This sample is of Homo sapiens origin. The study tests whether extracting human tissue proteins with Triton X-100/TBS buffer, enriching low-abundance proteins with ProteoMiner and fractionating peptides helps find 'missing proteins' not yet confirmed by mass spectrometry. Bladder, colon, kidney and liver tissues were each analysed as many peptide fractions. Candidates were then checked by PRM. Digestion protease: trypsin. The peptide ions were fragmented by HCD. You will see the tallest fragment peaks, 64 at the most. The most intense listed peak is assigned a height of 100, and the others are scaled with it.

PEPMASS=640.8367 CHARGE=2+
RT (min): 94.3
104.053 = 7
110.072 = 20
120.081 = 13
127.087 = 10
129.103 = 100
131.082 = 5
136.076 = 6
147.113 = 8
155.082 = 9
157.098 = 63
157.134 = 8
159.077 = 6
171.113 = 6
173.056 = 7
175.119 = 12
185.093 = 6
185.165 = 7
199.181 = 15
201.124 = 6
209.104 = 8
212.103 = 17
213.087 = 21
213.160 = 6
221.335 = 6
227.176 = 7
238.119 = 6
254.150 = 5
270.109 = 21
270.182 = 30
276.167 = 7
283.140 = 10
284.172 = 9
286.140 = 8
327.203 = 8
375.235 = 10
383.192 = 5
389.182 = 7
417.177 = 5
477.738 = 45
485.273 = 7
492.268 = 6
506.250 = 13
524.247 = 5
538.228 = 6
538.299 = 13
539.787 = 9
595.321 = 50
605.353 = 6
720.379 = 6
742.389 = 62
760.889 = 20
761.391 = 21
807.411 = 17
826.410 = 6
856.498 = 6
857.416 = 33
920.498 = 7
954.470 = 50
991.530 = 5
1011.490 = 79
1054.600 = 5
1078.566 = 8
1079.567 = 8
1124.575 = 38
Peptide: [Carbamyl]-ILGPDFGYVTR, 80%; or [Carbamyl]-LLGPDFGYVTR, 20%
The I/L forms fit the peaks equally well.
Matched peaks (first sequence): {"175.119": "y1", "276.167": "y2", "375.235": "y3", "538.299": "y4", "595.321": "y5", "742.389": "y6", "857.416": "y7", "954.470": "y8", "477.738": "y8^2+", "1011.490": "y9", "506.250": "y9^2+", "1124.575": "y10", "157.098": "b1", "270.182": "b2", "327.203": "b3", "129.103": "a1", "127.087": "int. GP-CO", "155.082": "int. GP", "171.113": "int. LG", "185.093": "int. PD-CO", "201.124": "int. VT", "213.087": "int. PD", "270.109": "int. GPD", "383.192": "int. LGPD", "417.177": "int. GPDF", "120.081": "imm F", "136.076": "imm Y"}